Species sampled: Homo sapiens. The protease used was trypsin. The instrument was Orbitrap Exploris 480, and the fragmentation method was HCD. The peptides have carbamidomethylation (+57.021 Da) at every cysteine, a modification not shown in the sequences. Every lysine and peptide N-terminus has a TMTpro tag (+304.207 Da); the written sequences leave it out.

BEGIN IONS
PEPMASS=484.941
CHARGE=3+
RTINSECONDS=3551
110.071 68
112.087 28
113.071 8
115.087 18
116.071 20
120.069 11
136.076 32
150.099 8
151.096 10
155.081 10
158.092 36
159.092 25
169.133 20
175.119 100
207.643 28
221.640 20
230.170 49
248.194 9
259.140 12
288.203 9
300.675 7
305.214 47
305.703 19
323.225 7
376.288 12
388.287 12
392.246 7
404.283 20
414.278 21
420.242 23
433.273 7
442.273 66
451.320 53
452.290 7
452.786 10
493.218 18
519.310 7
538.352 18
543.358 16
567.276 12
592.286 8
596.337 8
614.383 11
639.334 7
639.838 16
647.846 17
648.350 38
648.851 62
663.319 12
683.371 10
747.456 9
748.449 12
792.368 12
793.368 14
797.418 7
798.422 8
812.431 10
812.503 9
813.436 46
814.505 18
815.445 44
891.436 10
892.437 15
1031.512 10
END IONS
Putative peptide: HTGEWSK, probable, 85%
Matched intensity: 25% | Cleavages seen: 4 of 6 | Protein: Collagen alpha-1(III) chain (COL3A1, P02461) | Protein positions: 1420-1426 | Protein's organism: Homo sapiens | Observed mass: 1451.801 Da
Peak identities: 110.07: H immonium; 442.27: b1; 451.32: y1; 305.21: cleaved tag; 159.09: W immonium; 414.28: a1; 221.64: b1^2; 538.35: y2; 300.68: b3^2